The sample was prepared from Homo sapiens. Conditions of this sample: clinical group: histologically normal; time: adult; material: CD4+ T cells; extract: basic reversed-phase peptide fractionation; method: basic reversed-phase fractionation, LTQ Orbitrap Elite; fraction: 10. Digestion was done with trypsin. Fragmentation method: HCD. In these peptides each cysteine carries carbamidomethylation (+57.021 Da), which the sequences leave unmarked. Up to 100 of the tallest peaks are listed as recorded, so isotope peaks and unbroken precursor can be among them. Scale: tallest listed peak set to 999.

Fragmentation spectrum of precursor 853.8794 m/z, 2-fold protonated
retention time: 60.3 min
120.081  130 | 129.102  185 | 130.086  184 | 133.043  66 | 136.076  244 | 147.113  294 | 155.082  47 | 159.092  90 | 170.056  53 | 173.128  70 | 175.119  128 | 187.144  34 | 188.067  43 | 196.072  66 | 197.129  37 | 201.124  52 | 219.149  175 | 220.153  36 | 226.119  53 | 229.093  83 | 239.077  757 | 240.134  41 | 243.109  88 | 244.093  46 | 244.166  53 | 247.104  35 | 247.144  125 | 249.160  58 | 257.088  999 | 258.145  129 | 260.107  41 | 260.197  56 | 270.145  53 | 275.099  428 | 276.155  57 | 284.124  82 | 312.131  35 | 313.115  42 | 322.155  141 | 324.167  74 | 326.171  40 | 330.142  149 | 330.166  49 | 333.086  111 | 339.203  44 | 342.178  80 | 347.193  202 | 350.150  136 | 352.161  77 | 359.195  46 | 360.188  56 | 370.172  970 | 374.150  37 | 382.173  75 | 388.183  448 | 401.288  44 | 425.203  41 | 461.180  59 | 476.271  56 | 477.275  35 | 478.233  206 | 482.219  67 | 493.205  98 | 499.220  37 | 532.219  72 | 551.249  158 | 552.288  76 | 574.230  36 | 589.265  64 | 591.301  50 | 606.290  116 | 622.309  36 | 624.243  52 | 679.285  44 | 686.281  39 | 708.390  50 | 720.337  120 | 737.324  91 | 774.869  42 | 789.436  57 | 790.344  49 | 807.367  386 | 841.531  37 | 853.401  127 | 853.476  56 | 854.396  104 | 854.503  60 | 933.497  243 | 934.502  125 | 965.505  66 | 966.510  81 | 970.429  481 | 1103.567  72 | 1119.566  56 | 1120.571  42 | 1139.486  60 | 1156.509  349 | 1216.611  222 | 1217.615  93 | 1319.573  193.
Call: [+43.0058]-GSSLYWYSNQMAEK, probability 99%
Modified residues: carbamylation on the N-terminus
Chemical formula: C75H107N19O25S
Precursor mass error: +2.1 ppm
Share of listed intensity explained: 61%
Bonds covered: 12 of 13
Order not fixed by the main ion series: G1-S2
Assignments: 129.10 [y1-H2O] | 130.09 [y1-NH3] | 136.08 [imm. Y] | 147.11 [y1] | 159.09 [imm. W] | 170.06 [b2-H2O] | 173.13 [internal SL-CO] | 188.07 [b2] | 201.12 [internal SL] | 243.11 [internal NQ] | 247.10 [a3] | 257.09 [b3-H2O] | 258.15 [y2-H2O] | 260.11 [internal QM] | 275.10 [b3] | 276.16 [y2] | 312.13 [internal SNQ-H2O] | 322.16 [internal YW-CO] | 330.14 [internal SNQ] | 330.17 [y3-NH3] | 347.19 [y3] | 350.15 [internal YW] | 360.19 [a4] | 370.17 [b4-H2O] | 374.15 [internal NQM] | 388.18 [b4] | 461.18 [internal SNQM] | 478.23 [y4] | 493.21 [internal YSNQ] | 551.25 [b5] | 589.27 [y5-NH3] | 606.29 [y5] | 720.34 [y6] | 737.32 [b6] | 790.34 [y7-NH3] | 807.37 [y7] | 970.43 [y8] | 1139.49 [y9-NH3] | 1156.51 [y9] | 1319.57 [y10]